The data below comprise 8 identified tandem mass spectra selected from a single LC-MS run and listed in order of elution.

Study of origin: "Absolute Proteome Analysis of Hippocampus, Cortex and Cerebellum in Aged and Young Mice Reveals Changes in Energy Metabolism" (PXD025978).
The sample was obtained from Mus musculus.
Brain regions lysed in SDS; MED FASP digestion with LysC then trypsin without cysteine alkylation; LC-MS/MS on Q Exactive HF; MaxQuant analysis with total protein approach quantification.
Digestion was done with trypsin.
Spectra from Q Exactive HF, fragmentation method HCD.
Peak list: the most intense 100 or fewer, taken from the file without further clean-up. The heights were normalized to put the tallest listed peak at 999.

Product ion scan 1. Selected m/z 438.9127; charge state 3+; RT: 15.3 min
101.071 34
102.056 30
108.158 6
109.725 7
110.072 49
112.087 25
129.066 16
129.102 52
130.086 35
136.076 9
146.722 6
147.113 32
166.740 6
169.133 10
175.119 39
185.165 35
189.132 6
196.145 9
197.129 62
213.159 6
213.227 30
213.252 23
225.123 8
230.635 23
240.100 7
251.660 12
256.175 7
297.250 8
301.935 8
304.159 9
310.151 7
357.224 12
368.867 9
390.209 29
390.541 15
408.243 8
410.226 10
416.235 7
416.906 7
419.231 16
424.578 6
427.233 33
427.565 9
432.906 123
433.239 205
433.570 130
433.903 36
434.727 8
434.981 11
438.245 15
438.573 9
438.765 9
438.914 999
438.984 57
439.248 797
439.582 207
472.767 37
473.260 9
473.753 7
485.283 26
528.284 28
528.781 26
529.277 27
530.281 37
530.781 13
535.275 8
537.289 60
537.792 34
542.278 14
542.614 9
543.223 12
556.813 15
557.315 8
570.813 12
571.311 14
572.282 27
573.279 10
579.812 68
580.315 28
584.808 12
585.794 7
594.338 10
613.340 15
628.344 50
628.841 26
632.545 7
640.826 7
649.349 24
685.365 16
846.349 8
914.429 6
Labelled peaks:
- y1, 175.119
- y2, 304.159
- y3++, 230.635
- y8++, 530.281
- y9++, 579.812
- b2, 256.175
- b3, 357.224
- b4, 485.283
- b5, 613.340
- b9++, 570.813
- y4-NH3, 572.282
- y5-NH3, 685.365
- y9-NH3++, 571.311
- b7-H2O++, 419.231
- precursor-H2O+++, 432.906
- precursor-NH3+++, 433.239
- precursor+++, 438.914
- immonium Q, 101.071
- immonium E, 102.056
- immonium R-NH3, 112.087
- precursor-NH3+++ isotope, 433.570
- precursor-NH3+++ 2nd isotope, 433.903
- precursor+++ isotope, 439.248
- precursor+++ 2nd isotope, 439.582
- y8++ isotope, 530.781
- y9++ isotope, 580.315
Interpretation: RVTQQLERER (almost certain)

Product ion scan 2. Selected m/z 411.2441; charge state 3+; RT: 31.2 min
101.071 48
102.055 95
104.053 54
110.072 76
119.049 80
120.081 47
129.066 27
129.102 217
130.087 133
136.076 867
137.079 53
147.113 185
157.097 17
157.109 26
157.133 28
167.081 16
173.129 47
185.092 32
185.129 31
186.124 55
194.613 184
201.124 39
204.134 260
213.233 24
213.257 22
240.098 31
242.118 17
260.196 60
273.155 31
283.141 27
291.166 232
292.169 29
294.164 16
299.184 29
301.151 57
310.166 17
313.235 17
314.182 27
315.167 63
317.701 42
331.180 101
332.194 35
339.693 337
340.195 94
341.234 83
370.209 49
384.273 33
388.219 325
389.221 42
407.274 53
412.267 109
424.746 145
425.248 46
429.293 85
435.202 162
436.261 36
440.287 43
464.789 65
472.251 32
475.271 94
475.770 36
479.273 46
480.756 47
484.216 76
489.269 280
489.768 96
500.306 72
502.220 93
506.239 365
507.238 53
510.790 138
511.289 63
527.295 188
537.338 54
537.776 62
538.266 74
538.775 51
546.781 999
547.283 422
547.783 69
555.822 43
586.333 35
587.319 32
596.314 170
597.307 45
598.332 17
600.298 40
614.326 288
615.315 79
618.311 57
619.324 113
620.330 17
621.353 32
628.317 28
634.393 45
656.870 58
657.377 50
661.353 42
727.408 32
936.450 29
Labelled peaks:
- y1, 147.113
- y4, 440.287
- y5, 537.338
- y6, 634.393
- y6++, 317.701
- b3, 299.184
- b6, 598.332
- y1-H2O, 129.102
- y1-NH3, 130.087
- b5-H2O, 479.273
Interpretation: RAAPTTPPPPVK (highly likely)

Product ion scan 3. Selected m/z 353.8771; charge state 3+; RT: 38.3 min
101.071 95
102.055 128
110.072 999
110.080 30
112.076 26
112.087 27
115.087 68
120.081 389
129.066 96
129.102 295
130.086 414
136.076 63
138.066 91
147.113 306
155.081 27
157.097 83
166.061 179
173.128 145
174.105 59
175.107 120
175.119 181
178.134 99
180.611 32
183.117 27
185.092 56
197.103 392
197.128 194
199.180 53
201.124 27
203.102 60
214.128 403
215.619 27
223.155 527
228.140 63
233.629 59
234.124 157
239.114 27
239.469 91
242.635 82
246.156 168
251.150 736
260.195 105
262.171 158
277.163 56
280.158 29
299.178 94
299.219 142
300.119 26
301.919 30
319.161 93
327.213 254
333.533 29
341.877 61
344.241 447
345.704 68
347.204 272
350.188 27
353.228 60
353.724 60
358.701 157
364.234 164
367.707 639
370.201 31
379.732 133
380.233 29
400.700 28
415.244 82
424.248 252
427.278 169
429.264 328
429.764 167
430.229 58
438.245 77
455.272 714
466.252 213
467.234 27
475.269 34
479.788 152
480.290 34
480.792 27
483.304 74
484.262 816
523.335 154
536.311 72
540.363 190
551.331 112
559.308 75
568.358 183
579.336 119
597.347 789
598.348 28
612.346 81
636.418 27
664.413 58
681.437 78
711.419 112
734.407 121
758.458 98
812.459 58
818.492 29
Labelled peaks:
- y1, 147.113
- y3, 319.161
- y7, 758.458
- y7++, 379.732
- y8++, 429.264
- y9++, 479.788
- b2, 203.102
- y1-H2O, 129.102
- y1-NH3, 130.086
- b2-H2O, 185.092
- a2, 175.107
- immonium R-NH3, 112.087
- y7++ isotope, 380.233
- y8++ isotope, 429.764
- y9++ isotope, 480.290
- y9++ 2nd isotope, 480.792
Interpretation: TTVGRILGDK (highly likely)
Probable co-eluting peptide: GRLQILHIHTAR (4+, m/z 354.47): y1 175.119, b2 214.128, y2 246.156, b3 327.213, y3 347.204, b4 455.272, y4 484.262, b5 568.358, y5 597.347, b6 681.437, y6 734.407

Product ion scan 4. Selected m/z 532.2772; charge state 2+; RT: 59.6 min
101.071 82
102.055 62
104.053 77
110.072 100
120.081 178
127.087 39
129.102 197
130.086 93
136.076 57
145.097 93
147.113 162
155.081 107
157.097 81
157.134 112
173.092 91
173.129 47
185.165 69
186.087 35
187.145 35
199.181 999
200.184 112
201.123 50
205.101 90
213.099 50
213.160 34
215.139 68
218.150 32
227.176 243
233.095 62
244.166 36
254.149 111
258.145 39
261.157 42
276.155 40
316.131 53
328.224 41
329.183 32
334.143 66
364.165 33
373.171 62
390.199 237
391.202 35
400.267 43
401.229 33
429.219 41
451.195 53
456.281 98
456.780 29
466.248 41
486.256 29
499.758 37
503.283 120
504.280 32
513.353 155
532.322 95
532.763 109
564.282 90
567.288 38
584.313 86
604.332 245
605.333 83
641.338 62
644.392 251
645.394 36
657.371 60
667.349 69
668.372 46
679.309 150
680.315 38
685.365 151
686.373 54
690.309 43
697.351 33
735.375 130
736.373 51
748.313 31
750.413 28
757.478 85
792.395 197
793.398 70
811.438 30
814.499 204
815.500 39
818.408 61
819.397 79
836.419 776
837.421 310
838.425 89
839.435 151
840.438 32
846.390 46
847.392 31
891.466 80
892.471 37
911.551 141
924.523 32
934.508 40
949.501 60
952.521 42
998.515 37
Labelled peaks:
- y1, 147.113
- y2, 261.157
- y3, 364.165
- y4, 451.195
- y5, 564.282
- y6, 679.309
- y7, 792.395
- y8, 891.466
- b2, 173.092
- y1-H2O, 129.102
- y1-NH3, 130.086
- b2-H2O, 155.081
- b3-H2O, 254.149
- a2, 145.097
- a3, 244.166
- y6 isotope, 680.315
- y7 isotope, 793.398
- y8 isotope, 892.471
Interpretation: ATVLDLSCNK (almost certain)
Probable co-eluting peptide: LITMTINEK (2+, m/z 531.80): b2 227.176, y2 276.155, b3 328.224, y3 390.199, y4 503.283, y5 604.332, y6 735.375, y7 836.419, y8 949.501

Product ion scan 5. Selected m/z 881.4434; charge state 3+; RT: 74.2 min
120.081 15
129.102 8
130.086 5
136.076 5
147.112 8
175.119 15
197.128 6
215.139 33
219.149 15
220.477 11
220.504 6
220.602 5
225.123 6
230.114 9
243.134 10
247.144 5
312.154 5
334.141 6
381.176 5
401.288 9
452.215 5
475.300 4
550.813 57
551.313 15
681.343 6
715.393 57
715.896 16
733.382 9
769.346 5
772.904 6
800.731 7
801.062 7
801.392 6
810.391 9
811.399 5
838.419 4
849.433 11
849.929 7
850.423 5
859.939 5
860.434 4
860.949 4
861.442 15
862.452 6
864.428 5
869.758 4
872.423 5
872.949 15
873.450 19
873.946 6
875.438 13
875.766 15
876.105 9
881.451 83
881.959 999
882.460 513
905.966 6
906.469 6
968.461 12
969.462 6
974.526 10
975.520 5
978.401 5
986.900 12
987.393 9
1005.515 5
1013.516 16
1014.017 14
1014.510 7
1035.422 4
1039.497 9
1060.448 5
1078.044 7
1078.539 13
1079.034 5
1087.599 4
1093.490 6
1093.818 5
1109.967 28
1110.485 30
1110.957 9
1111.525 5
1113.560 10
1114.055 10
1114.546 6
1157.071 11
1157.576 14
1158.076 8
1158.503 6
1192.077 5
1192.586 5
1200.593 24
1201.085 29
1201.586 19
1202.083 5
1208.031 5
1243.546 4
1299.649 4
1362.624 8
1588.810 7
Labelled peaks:
- y1, 147.112
- y4, 475.300
- y6, 733.382
- y7, 861.442
- y8, 974.526
- y9, 1087.599
- y14++, 849.433
- y15++, 905.966
- y17++, 1013.516
- y18++, 1078.044
- y19++, 1113.560
- y20++, 1157.071
- y21++, 1200.593
- y21+++, 800.731
- y22+++, 838.419
- b2, 243.134
- y1-H2O, 129.102
- y1-NH3, 130.086
- b2-H2O, 225.123
- b3-H2O, 312.154
- b14-H2O++, 769.346
- a2, 215.139
- precursor-H2O+++, 875.438
- y21+++ isotope, 801.062
- y21+++ 2nd isotope, 801.392
- y14++ isotope, 849.929
- y14++ 2nd isotope, 850.423
- y7 isotope, 862.452
- precursor-H2O+++ isotope, 875.766
- precursor-H2O+++ 2nd isotope, 876.105
- y15++ isotope, 906.469
- y8 isotope, 975.520
- y17++ isotope, 1014.017
- y18++ isotope, 1078.539
- y18++ 2nd isotope, 1079.034
- y19++ isotope, 1114.055
- y20++ isotope, 1157.576
- y20++ 2nd isotope, 1158.076
- y21++ isotope, 1201.085
- y21++ 2nd isotope, 1201.586
- y21++ 3rd isotope, 1202.083
Interpretation: ELSSAESQLHDTQELLQEETRAK (highly likely)

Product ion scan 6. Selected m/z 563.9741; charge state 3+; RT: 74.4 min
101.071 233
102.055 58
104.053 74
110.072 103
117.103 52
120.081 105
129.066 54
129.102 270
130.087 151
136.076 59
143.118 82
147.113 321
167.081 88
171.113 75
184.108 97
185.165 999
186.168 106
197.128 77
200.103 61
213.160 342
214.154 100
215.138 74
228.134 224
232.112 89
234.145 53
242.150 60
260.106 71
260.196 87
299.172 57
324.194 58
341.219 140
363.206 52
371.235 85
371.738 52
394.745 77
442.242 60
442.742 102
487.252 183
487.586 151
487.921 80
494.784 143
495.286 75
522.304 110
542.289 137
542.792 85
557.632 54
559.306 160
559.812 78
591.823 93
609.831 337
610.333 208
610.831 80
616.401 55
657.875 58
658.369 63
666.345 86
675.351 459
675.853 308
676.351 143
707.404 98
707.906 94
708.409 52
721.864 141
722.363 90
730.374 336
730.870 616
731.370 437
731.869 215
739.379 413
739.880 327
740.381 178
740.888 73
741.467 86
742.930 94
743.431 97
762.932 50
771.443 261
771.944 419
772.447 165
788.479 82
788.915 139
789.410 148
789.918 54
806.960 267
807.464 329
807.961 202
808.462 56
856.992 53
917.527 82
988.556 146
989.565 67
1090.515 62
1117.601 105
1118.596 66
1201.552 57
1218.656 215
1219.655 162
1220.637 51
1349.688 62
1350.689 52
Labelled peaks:
- y1, 147.113
- y2, 260.196
- y3, 363.206
- y7, 788.479
- y7++, 394.745
- y8, 917.527
- y9, 988.556
- y9++, 494.784
- y10, 1117.601
- y10++, 559.306
- y11, 1218.656
- y11++, 609.831
- y12, 1349.688
- y12++, 675.351
- y13++, 739.379
- y14++, 788.915
- b2, 213.160
- b3, 341.219
- y1-H2O, 129.102
- y1-NH3, 130.087
- y7-NH3, 771.443
- y12-H2O++, 666.345
- y13-H2O++, 730.374
- y13-NH3++, 730.870
- b3-NH3, 324.194
- a2, 185.165
- int GL-CO, 143.118
- int GL, 171.113
- int VQ, 228.134
- int QM-CO, 232.112
- int QM, 260.106
- int EVRG, 442.242
- immonium Q, 101.071
- immonium E, 102.055
- immonium M, 104.053
- a2 isotope, 186.168
- y9++ isotope, 495.286
- y10++ isotope, 559.812
- y11++ isotope, 610.333
- y11++ 2nd isotope, 610.831
- y12++ isotope, 675.853
- y12++ 2nd isotope, 676.351
- y13-NH3++ isotope, 731.370
- y13-NH3++ 2nd isotope, 731.869
- y13++ isotope, 739.880
- y13++ 2nd isotope, 740.381
- y13++ 3rd isotope, 740.888
- y7-NH3 isotope, 772.447
- y14++ isotope, 789.410
- y14++ 2nd isotope, 789.918
- y9 isotope, 989.565
- y10 isotope, 1118.596
- y11 isotope, 1219.655
- y12 isotope, 1350.689
Interpretation: IVQMTEAEVRGLCIK (almost certain)

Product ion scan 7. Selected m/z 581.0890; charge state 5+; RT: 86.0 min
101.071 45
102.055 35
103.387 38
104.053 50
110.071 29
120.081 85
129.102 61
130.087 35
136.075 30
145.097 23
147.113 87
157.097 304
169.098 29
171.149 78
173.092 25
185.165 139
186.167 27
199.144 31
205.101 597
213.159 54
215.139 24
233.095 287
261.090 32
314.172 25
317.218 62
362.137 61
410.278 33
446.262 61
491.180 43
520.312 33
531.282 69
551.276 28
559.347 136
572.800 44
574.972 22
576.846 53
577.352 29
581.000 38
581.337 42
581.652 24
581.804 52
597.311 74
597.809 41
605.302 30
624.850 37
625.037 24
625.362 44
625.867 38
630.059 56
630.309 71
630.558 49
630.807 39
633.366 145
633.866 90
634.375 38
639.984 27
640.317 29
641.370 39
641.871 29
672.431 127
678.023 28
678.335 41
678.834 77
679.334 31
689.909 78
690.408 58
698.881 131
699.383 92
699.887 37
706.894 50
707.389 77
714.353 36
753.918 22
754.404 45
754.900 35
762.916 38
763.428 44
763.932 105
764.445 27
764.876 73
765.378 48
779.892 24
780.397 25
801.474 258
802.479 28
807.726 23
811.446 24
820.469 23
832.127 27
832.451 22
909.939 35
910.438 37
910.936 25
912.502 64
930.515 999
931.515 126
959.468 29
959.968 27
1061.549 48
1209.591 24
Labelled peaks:
- y1, 147.113
- y10++, 597.311
- y13++, 779.892
- y15++, 909.939
- y16++, 959.468
- y16+++, 639.984
- b2, 199.144
- b3, 314.172
- y1-H2O, 129.102
- y1-NH3, 130.087
- a2, 171.149
- immonium E, 102.055
- immonium M, 104.053
- immonium H, 110.071
- immonium Y, 136.075
- y10++ isotope, 597.809
- y16+++ isotope, 640.317
- y13++ isotope, 780.397
- y15++ isotope, 910.438
- y15++ 2nd isotope, 910.936
- y16++ isotope, 959.968
Interpretation: VVDAPGGGSMLVMEHLDMRYLSSHATK (highly likely)
Probable co-eluting peptide: TMEEILEGLK (2+, m/z 581.81): b2 233.095, y3 317.218, b3 362.137, y4 446.262, b4 491.180, y5 559.347, y6 672.431, y7 801.474, y8 930.515

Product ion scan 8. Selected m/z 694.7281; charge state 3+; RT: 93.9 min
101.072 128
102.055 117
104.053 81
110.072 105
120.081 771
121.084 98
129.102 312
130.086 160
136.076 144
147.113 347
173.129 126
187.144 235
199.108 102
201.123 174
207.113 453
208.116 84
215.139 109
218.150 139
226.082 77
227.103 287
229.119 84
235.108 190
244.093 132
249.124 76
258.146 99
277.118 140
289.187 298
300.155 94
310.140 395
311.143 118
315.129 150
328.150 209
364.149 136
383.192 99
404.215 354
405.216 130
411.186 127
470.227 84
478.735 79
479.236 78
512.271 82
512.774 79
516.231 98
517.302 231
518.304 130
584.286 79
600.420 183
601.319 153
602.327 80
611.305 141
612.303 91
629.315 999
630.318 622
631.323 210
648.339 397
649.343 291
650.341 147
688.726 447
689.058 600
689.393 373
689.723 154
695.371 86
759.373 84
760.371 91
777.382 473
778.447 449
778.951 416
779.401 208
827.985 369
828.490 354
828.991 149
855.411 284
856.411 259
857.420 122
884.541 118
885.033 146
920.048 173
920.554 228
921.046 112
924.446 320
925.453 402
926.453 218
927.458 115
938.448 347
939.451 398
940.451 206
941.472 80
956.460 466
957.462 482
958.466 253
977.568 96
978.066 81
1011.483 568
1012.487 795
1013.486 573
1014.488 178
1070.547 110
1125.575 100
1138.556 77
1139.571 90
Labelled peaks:
- y1, 147.113
- y5, 600.420
- y13++, 778.447
- y14++, 827.985
- y15++, 884.541
- y16++, 920.048
- y17++, 977.568
- b2, 244.093
- b3, 315.129
- y1-H2O, 129.102
- y1-NH3, 130.086
- b2-H2O, 226.082
- b4-NH3, 411.186
- a1, 101.072
- precursor-H2O+++, 688.726
- precursor-H2O+++ isotope, 689.058
- precursor-H2O+++ 2nd isotope, 689.393
- precursor-H2O+++ 3rd isotope, 689.723
- y13++ isotope, 778.951
- y14++ isotope, 828.490
- y14++ 2nd isotope, 828.991
- y16++ isotope, 920.554
- y17++ isotope, 978.066
Interpretation: QDALVSLRQQLDDLRALK (highly likely)
Probable co-eluting peptide: KEEEIPETISFEMLDAAK (3+, m/z 694.01): y2 218.150, b2 258.146, y3 289.187, y4 404.215, b4 516.231, y5 517.302, b5 629.315, y6 648.339, y7 777.382, b7 855.411, y8 924.446, b8 956.460, y9 1011.483